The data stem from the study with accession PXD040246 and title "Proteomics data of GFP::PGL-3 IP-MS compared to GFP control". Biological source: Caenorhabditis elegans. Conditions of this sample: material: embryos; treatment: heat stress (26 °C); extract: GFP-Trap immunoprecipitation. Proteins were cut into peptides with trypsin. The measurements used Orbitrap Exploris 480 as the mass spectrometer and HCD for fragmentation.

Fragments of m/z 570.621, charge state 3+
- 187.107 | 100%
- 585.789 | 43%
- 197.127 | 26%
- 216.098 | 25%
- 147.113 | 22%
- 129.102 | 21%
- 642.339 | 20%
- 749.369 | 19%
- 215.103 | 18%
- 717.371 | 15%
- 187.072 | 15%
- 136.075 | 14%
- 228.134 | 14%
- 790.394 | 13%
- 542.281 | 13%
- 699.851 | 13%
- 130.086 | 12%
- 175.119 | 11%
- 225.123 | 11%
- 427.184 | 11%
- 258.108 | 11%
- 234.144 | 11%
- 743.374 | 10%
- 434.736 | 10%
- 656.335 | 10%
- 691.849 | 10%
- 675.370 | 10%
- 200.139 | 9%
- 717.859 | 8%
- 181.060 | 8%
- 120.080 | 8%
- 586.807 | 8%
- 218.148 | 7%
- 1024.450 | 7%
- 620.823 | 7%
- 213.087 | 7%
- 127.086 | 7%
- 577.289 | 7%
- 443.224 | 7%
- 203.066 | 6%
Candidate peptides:
1) (pyro)-QLSDLSTNHGKELER: 99%
Modified residues: cyclisation to pyroglutamate on the N-terminus; Chemical formula: C71H116N22O27; Share of listed intensity explained: 22%; Bond coverage: 6 of 14
Identified fragments:
175.12	y1
434.74	y7²⁺
542.28	y9²⁺
642.34	y11²⁺
699.85	y12²⁺
743.37	y13²⁺
225.12	b2
427.18	b4
577.29	y10-NH3²⁺
197.13	a2